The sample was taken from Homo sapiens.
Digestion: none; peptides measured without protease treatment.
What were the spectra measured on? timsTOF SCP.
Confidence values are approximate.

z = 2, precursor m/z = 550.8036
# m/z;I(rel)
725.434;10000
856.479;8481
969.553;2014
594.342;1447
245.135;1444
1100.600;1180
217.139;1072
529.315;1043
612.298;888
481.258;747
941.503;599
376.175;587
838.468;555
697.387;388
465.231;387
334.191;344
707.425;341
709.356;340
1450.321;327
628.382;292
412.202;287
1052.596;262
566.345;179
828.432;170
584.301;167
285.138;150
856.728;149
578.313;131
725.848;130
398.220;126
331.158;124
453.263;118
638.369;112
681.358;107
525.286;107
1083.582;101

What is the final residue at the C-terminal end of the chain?
The residue is leucine or isoleucine (L/I).

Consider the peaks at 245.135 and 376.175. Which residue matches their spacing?
The residue mass of methionine (M) is 131.040, which matches the gap of 131.040.

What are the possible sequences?
MLMPVHFLL
How sure: 99%

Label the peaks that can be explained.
{"217.139": "a2", "245.135": "b2", "285.138": "internal HF", "334.191": "internal PVH", "376.175": "b3", "398.220": "internal HFL", "465.231": "internal MPVH", "481.258": "internal PVHF", "529.315": "y4", "594.342": "internal PVHFL", "628.382": "y5", "681.358": "a6", "709.356": "b6", "725.434": "y6", "856.479": "y7", "969.553": "y8", "1100.600": "prec"}

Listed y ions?
y4, y5, y6, y7 and y8.

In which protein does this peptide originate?
Urocortin-3 (UCN3, Q969E3), residues 1 to 9.